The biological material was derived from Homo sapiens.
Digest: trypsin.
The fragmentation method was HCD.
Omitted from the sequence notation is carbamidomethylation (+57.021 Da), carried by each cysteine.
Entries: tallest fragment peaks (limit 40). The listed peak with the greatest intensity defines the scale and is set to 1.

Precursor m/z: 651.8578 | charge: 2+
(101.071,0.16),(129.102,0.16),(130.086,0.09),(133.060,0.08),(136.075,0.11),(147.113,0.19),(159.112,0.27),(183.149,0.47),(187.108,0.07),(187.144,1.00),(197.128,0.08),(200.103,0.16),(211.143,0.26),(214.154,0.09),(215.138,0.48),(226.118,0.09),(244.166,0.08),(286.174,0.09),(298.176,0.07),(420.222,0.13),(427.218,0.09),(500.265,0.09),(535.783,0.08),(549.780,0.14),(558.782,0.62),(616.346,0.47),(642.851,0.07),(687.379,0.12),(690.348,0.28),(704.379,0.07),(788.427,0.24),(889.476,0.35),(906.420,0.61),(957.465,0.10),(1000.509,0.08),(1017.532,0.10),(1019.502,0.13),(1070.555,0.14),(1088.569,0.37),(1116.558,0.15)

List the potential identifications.
1. TIAQTTAPVSWK (confidence 99%)

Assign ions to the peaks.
[(101.071, "imm. Q"), (129.102, "y1-18"), (130.086, "y1-17"), (147.113, "y1"), (159.112, "internal VS-28"), (187.108, "internal VS"), (187.144, "a2"), (197.128, "b2-18"), (200.103, "internal AQ"), (215.138, "b2"), (286.174, "b3"), (420.222, "y3"), (500.265, "y9-18^2"), (535.783, "y10-18^2"), (616.346, "y5"), (642.851, "precursor-18^2"), (788.427, "y7"), (889.476, "y8"), (1000.509, "y9-17"), (1017.532, "y9"), (1070.555, "y10-18"), (1088.569, "y10")]

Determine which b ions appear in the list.
b2 and b3.

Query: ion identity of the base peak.
The identity of the m/z 187.144 peak is a2: the first 2 residues (TI), charge 1+, minus CO.

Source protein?
Supervillin (SVIL, O95425), residues 1073 to 1084.